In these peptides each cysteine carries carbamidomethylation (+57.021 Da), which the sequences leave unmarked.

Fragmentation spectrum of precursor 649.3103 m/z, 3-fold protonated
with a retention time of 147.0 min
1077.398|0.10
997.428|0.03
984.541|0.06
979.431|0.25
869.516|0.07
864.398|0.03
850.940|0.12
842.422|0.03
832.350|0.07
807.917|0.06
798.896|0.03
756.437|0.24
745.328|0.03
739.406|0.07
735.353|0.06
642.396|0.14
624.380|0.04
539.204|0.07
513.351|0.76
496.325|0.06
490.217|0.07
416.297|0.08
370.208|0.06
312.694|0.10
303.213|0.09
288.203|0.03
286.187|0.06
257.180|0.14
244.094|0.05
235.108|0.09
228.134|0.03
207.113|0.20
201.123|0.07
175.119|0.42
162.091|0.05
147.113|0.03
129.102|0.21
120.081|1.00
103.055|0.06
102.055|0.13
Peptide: FSFRS(+79.97)QEDLNEPIKR
Confidence: fairly high, 90%
Runners-up: FS(+79.97)FRSQEDLNEPIKR (very low, 5%)
Formula: C82H129N24O29P
Monoisotopic mass: 1944.9095 Da
Share of listed intensity explained: 86%
Bonds covered: 9 of 14
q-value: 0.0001
From protein: CLIP-associating protein 1 (CLASP1, Q7Z460)
Position in protein: 1192-1206
Precursor neutral mass: 1944.909 Da
Peak labels for the first candidate:
mz,ion
102.055,E immonium
120.081,F immonium
175.119,y_1
207.113,a_2
228.134,int LN
235.108,b_2
244.094,int NE
257.180,y_4^2+
286.187,y_2-17
303.213,y_2
312.694,y_5-18^2+
370.208,y_6-17^2+
416.297,y_3
490.217,b_8-98^2+
496.325,y_4-17
513.351,y_4
539.204,b_8^2+
624.380,y_5-18
642.396,y_5
735.353,b_6-98
739.406,y_6-17
756.437,y_6
850.940,y_14-98^2+
864.398,b_7-98
869.516,y_7
979.431,b_8-98
984.541,y_8
1077.398,b_8

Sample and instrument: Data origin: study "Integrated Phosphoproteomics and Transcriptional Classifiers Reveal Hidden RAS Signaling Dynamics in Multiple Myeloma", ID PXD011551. Sample origin: Homo sapiens. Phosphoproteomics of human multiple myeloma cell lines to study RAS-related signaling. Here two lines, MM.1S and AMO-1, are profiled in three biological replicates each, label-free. Experimental condition: health: multiple myeloma; strain: MM.1S; extract: phosphopeptide enrichment (Fe3+-IMAC). Enzymatic digestion was performed using trypsin. Note that the data were acquired on Q Exactive Plus with HCD fragmentation.